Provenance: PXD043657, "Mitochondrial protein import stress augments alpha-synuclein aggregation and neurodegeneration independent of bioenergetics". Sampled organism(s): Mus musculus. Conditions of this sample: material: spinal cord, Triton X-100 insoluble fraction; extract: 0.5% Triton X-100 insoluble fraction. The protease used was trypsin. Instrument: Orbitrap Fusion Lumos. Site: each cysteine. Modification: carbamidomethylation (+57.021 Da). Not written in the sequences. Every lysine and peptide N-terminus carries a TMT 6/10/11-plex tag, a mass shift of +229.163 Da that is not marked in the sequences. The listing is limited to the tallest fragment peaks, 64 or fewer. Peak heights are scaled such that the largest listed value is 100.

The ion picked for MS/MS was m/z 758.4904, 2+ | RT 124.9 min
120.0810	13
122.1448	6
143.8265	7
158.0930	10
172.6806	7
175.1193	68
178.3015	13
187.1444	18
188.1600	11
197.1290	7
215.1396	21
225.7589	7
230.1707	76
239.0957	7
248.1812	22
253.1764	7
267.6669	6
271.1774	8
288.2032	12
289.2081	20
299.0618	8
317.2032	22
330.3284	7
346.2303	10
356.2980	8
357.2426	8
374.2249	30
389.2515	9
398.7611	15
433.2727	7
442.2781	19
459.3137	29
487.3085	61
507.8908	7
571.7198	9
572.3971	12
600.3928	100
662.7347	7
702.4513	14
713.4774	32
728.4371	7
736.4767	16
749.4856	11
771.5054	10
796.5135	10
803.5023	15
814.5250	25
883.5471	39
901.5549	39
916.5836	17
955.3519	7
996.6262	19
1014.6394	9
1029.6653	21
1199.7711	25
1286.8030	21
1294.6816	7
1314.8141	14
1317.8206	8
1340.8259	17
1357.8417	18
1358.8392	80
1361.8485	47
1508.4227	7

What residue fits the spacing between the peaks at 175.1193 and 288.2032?
Gap: 113.0839 | Match: leucine or isoleucine (L/I) | Residue mass: 113.0841

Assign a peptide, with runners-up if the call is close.
SGLLLTSILTIR, 99%

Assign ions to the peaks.
175.1193 y_1; 288.2032 y_2; 389.2515 y_3; 702.4513 y_6; 803.5023 y_7; 916.5836 y_8; 1029.6653 y_9; 1199.7711 y_11; 317.2032 b_1; 374.2249 b_2; 487.3085 b_3; 600.3928 b_4; 713.4774 b_5; 814.5250 b_6; 901.5549 b_7; 1014.6394 b_8; 158.0930 y_1-NH3; 271.1774 y_2-NH3; 796.5135 b_6-H2O; 883.5471 b_7-H2O; 996.6262 b_8-H2O; 289.2081 a_1; 346.2303 a_2; 459.3137 a_3; 572.3971 a_4; 749.4856 precursor-H2O²⁺; 187.1444 int LT-CO; 197.1290 int LT-H2O; 215.1396 int LT; 230.1707 whole tag

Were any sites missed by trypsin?
Count: 0.

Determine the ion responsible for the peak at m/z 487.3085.
The ion at m/z 487.3085 is b_3, corresponding to the first 3 residues (SGL), charge 1+.

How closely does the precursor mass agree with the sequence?
The m/z should be 758.4872 in theory, so the error is +4.2 ppm.